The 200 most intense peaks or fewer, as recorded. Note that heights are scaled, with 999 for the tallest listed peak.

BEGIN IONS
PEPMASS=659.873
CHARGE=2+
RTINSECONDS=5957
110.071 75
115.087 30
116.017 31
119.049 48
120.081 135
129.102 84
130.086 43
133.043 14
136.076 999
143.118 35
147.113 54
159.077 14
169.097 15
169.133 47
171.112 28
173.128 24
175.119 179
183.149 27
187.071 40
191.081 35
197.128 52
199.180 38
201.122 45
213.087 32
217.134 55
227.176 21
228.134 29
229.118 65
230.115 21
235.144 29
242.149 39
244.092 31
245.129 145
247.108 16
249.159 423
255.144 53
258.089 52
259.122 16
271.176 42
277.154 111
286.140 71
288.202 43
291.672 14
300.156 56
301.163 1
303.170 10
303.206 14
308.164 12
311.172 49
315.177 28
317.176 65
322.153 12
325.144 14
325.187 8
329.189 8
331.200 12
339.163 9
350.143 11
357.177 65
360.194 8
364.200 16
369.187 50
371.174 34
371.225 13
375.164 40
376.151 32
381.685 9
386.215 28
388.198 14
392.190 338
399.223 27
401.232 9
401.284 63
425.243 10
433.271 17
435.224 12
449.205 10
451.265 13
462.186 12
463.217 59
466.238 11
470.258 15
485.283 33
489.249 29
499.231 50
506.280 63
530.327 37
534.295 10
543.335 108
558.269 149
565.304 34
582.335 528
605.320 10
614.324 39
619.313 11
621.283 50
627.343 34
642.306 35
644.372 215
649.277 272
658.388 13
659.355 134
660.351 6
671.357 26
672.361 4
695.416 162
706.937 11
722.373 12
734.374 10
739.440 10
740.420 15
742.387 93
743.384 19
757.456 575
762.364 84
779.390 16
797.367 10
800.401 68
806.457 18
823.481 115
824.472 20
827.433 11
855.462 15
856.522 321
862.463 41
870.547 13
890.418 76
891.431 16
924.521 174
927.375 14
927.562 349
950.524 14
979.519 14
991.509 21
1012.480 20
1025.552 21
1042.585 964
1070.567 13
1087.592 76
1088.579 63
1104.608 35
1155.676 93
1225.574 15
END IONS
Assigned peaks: y1 (175.119), y2 (288.202), y3 (401.284), y4 (530.327), y5 (644.372), y6 (757.456), y7 (856.522), y8 (927.562), y9 (1042.585), y10 (1155.676), b2 (277.154), b4 (463.217), y2-NH3 (271.176), y5-NH3 (627.343), y6-H2O (739.440), y9-NH3 (1025.552), a2 (249.159), a4 (435.224), internal AV-CO (143.118), internal DA-CO (159.077), internal AV (171.112), internal DA (187.071), internal IL-CO (199.180), internal LD-CO (201.122), internal IL (227.176), internal IN (228.134), internal LD (229.118), internal NE (244.092), internal DAV (286.140), internal LDA (300.156), internal INE-H2O (339.163), internal INE (357.177), internal LDAV (399.223), internal INEI (470.258), immonium Y (136.076)
Sequence: YLDAVINEILR
Confidence: secure, 99%
PTMs: none
Elemental formula: C60H99N15O18
Bonds covered: 10 of 10
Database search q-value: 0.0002
Protein's organism: Apis mellifera
Order not fixed by the main ion series: none

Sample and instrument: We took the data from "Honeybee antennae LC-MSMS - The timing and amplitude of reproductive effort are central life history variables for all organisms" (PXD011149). The sample analysed here came from Apis mellifera. Digested with trypsin. MS instrument: Q Exactive.